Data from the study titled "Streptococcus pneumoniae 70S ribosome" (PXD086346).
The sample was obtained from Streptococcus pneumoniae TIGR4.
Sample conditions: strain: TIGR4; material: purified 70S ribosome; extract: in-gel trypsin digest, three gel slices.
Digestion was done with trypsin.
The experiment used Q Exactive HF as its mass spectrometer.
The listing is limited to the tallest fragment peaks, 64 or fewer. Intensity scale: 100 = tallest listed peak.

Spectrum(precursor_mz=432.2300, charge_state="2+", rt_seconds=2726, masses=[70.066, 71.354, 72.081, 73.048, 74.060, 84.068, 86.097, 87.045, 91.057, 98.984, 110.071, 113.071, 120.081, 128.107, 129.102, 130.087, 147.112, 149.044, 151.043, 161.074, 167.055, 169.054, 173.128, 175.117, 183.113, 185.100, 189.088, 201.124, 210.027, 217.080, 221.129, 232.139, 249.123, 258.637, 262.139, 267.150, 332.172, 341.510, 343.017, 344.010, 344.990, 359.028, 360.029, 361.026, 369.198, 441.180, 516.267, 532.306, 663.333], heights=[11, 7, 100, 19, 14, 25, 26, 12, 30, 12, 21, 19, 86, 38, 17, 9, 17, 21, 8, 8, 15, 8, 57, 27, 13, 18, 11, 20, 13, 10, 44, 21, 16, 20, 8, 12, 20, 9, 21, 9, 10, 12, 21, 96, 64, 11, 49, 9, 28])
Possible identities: {"VTFFHGR": "98%"}
Modified residues: none
Theoretical neutral mass: 862.4450 Da
Precursor error: +0.6 ppm
Matched intensity: 51%
Bond coverage: 5 of 6
Taxon: Streptococcus pneumoniae
Order not shown by the fragments: V1-T2
Assignments: {"Imm-V": 72.081, "Imm-T": 74.060, "Imm-H": 110.071, "Imm-F": 120.081, "a2": 173.128, "y1": 175.117, "b2-H2O": 183.113, "b2": 201.124, "internal-TF-CO": 221.129, "y2": 232.139, "internal-TF": 249.123, "y4 2+": 258.637, "y5 2+": 332.172, "y3": 369.198, "y4": 516.267, "y5": 663.333}